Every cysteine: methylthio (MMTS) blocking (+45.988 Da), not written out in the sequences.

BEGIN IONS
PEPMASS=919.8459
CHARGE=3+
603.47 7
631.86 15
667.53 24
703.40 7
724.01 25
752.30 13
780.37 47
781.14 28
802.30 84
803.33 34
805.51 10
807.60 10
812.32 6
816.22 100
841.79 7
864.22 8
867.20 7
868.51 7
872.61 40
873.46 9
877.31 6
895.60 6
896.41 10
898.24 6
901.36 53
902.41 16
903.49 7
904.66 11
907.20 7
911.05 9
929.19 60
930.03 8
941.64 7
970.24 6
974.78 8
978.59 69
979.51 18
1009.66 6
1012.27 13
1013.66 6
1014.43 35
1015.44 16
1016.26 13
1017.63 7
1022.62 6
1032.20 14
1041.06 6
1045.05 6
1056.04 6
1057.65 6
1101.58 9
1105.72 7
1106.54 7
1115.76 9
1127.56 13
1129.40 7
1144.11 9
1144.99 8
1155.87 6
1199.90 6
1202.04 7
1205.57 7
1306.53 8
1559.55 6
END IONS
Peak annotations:
y7	802.30
y8 +V	901.36
y9 +I	1014.43
y10 +L	1127.56
y23^2+	1202.04
b10	1106.54
b11 +V	1205.57
b12^2+ +G	631.86
b13^2+ +A	667.53
b14^2+ +L	724.01
b15^2+ +I	780.37
b16^2+ +A	816.22
b17^2+ +L	872.61
b18^2+ +I	929.19
b19^2+ or b9	978.59
y7 isotope	803.33
y8 isotope	902.41
y9 isotope	1015.44
Call: ILQPANQNVQVGALIALIVPEGADWK
Assignment confidence: 90%
Other possibilities: none close
Calculated monoisotopic mass: 2756.5225 Da | Bond coverage: 11 of 25 | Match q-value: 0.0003 | Measured neutral mass: 2756.516 Da | Residues the ladder does not order: I1-Q3, P4-Q10, P20-K26

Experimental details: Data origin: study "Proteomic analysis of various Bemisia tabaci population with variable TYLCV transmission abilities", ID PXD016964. organism=Bemisia tabaci. Digestion: trypsin. MS/MS acquired on LTQ Orbitrap Velos. Fragment masses are of low resolution, good to about 0.5 m/z.